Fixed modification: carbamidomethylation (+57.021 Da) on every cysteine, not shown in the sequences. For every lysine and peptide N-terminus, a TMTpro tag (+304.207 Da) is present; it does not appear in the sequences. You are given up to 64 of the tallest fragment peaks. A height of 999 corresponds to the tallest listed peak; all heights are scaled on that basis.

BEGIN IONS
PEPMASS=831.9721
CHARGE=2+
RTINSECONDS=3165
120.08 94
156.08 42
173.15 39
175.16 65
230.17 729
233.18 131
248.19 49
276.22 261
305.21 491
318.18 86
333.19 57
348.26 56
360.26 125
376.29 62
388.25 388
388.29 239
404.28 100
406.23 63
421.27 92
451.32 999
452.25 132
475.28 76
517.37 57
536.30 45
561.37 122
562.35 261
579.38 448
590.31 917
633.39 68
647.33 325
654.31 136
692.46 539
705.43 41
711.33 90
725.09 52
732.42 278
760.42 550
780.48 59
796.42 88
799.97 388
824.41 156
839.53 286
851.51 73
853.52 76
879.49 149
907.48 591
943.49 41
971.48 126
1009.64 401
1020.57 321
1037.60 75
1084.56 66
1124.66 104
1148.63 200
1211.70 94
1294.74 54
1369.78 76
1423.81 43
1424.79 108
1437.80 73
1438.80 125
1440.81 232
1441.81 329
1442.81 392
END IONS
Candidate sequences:
1. M(ox)SDGLFLQK - firm
Modifications: oxidation on M1
Elemental formula: C62[13C]14H125N13[15N]4O21S
Precursor mass error: -0.7 ppm
Matched intensity: 62%
Bond coverage: 8 of 8
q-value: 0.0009
Protein: Isocitrate dehydrogenase [NAD] subunit alpha, mitochondrial (Idh3a, Q99NA5)
Species: Rattus norvegicus
Peaks accounted for:
| m/z | ion |
|---|---|
| 120.08 | Imm-F |
| 305.21 | cleaved tag |
| 318.18 | int(GLF) |
| 451.32 | y_1 |
| 452.25 | b_1 |
| 475.28 | b_2-CH4SO |
| 561.37 | y_2-H2O |
| 562.35 | y_2-NH3 |
| 579.38 | y_2 |
| 590.31 | b_3-CH4SO |
| 647.33 | b_4-CH4SO |
| 654.31 | b_3 |
| 692.46 | y_3 |
| 711.33 | b_4 |
| 760.42 | b_5-CH4SO |
| 796.42 | a_5 |
| 799.97 | parent-CH4SO 2+ |
| 824.41 | b_5 |
| 839.53 | y_4 |
| 907.48 | b_6-CH4SO |
| 943.49 | a_6 |
| 971.48 | b_6 |
| 1009.64 | y_6 |
| 1020.57 | b_7-CH4SO |
| 1084.56 | b_7 |
| 1124.66 | y_7 |
| 1148.63 | b_8-CH4SO |
| 1211.70 | y_8 |

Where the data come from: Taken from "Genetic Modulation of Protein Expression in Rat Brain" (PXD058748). The sample was taken from Rattus norvegicus. Sample conditions: material: whole brain. Protein cleavage by trypsin. Spectra were acquired by HCD fragmentation; the instrument was Orbitrap Fusion.